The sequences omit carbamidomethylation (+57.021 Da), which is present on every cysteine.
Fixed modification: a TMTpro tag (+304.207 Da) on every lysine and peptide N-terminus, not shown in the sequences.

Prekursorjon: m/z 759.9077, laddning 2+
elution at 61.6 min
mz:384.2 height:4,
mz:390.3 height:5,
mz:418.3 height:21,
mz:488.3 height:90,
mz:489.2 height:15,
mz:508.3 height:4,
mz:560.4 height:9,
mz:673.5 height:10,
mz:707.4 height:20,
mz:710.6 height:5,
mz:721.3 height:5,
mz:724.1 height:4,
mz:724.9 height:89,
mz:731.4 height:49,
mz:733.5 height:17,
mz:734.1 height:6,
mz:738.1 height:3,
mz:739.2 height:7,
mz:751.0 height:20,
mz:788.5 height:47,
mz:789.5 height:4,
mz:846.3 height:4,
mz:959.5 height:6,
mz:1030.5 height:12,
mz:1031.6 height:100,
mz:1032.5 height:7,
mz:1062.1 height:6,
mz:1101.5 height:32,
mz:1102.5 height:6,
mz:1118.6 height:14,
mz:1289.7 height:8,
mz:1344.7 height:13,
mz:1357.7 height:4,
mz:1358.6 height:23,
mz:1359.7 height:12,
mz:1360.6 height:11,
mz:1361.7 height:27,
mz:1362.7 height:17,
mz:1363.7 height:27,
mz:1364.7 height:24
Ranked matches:
1) LAALDQDSPER (near certain, 99%)
Mods: only the fixed ones; Elemental formula: C58[13C]7H108N16[15N]2O23; Calculated mass: 1517.8010 Da; Precursor error: -0.1 ppm; Explained intensity: 59%; Protein: RNA polymerase sigma factor SigB (KY5_3930, A0A291QBK2); Neutral mass: 1517.801 Da
Labelled peaks: 1031.6 [b7] | 488.3 [y4] | 731.4 [y6] | 788.5 [b5] | 1101.5 [y10] | 418.3 [b1] | 751.0 [p-18^2] | 489.2 [y4+i] | 1118.6 [b8] | 1344.7 [b10] | 1030.5 [y9] | 673.5 [b4] | 560.4 [b3] | 1032.5 [b7+i] | 959.5 [y8] | 1102.5 [y10+i] | 390.3 [a1] | 789.5 [b5+i] | 384.2 [y3-17] | 846.3 [y7]

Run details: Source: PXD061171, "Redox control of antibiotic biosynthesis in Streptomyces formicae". The sample was prepared from Streptomyces formicae. Sample details: material: whole-cell biomass; medium: SFM agar; time: 5 days growth. Enzyme: trypsin. How were the spectra acquired? On Orbitrap Eclipse, using CID. Fragments were measured at unit resolution, so match them within 0.5 m/z.